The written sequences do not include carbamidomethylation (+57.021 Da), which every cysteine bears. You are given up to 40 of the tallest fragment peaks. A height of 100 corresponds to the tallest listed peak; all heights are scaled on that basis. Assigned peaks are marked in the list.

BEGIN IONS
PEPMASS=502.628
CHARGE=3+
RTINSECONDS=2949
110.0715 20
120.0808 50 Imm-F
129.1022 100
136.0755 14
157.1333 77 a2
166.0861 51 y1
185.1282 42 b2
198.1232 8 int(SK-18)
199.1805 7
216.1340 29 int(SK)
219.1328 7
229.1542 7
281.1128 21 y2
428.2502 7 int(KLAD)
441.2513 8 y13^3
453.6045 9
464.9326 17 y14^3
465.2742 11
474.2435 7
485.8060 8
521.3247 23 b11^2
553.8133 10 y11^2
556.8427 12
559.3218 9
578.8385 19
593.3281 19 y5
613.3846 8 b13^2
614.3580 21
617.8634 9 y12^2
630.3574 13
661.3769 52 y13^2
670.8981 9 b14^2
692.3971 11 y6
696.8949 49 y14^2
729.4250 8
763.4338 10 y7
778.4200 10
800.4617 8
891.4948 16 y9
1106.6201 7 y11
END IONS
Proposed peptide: LASKSKGAAVKLADF 99%
PTMs: none
Cleavages seen: 11 of 14
From protein: Calcium/calmodulin-dependent protein kinase type II subunit delta (CAMK2D, Q13557)
Location: 144-158
Protein's organism: Homo sapiens
Neutral mass: 1504.862 Da
Order taken from the database: S5-K6, G7-A8, L12-A13

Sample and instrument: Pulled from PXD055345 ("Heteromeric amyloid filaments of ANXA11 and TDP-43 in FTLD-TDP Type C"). Sampled organism(s): Homo sapiens. Sample conditions: material: prefrontal cortex, sarkosyl-insoluble filament extract; clinical group: FTLD-TDP type C; extract: sarkosyl-insoluble, chymotrypsin digest; fraction: 4. Proteolytic enzyme: chymotrypsin. Instrument: Q Exactive Plus; fragmentation: HCD.